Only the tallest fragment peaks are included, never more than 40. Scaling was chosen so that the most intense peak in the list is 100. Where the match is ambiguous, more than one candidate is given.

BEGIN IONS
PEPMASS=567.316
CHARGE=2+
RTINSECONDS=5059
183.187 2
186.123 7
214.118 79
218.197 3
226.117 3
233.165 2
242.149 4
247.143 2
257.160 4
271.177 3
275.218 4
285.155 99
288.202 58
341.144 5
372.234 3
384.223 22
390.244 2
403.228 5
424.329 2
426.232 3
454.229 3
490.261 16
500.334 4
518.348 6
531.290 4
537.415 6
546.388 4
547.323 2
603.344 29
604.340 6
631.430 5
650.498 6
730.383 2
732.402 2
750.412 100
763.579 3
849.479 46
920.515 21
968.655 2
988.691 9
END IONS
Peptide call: (+43.01)-GLAVFISDIR, firm, 99%
Modified residues: carbamylation on the N-terminus
Explained intensity: 84%
Backbone bonds with an ion: 7 of 9
Residues the ladder does not order: G1-L2, I9-R10
Identified fragments:
- 186.123: a2
- 214.118: b2
- 247.143: int VF
- 257.160: a3
- 271.177: y2-NH3
- 285.155: b3
- 288.202: y2
- 384.223: b4
- 403.228: y3
- 490.261: y4
- 531.290: b5
- 603.344: y5
- 732.402: y6-H2O
- 750.412: y6
- 849.479: y7
- 920.515: y8

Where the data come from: The material is from Homo sapiens. Sample conditions: strain: BT-474; material: cultured breast cancer cells; extract: full proteome, hydrophilic strong anion exchange fractionation; fraction: 7. Digested with trypsin. Fragmented by HCD.